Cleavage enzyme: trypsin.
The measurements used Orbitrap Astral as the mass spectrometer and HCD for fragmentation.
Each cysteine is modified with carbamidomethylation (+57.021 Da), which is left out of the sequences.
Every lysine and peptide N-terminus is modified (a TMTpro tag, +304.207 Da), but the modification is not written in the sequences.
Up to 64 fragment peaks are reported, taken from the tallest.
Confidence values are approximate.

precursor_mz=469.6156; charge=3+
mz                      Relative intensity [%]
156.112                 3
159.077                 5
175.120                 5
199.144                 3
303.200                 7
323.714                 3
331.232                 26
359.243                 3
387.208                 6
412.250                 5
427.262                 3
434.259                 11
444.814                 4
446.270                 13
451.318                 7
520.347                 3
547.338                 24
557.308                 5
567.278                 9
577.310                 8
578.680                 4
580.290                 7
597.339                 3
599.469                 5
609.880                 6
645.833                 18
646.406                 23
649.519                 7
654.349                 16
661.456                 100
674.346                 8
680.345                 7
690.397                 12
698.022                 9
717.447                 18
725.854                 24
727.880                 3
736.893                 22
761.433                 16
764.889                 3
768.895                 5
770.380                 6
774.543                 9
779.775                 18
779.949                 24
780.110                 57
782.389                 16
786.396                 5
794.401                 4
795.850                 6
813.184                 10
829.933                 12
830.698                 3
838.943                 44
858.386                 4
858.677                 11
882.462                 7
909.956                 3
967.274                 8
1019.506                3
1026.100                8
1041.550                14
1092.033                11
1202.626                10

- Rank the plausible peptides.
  {"ELVALMSAIR": "almost certain, 99%"}

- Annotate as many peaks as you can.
  175.120 y(1)+; 359.243 y(3)+; 446.270 y(4)+; 577.310 y(5)+; 690.397 y(6)+; 761.433 y(7)+; 434.259 b(1)+; 547.338 b(2)+; 646.406 b(3)+; 717.447 b(4)+

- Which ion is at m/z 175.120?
  mz=175.120; ion=y(1)+; description=the last residue (R), charge 1+